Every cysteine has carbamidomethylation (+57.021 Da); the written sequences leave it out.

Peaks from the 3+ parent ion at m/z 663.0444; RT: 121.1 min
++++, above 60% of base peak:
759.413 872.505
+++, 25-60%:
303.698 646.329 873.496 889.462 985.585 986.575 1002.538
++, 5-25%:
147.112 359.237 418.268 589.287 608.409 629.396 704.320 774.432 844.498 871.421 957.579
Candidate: FRNLDLLLIDDIQSLAK (0.99)
Molecular formula: C90H151N23O27; Bond coverage: 8 of 16; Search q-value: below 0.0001; Residues the ladder does not order: F1-D5, D11-Q13, S14-A16
Explained peaks: [(147.112, "y1"), (418.268, "y4"), (646.329, "b5"), (759.413, "b6"), (774.432, "y7"), (844.498, "a7"), (872.505, "b7"), (889.462, "y8"), (985.585, "b8"), (1002.538, "y9")]

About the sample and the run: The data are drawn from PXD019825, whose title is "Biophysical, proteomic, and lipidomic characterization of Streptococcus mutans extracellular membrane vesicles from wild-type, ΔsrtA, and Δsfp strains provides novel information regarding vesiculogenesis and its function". Sample organism: Streptococcus mutans serotype C. Sample conditions: material: cytoplasmic membrane; medium: Terleckyj defined medium; genotype: srtA deletion. enzyme=trypsin. The spectra were recorded on Q Exactive HF.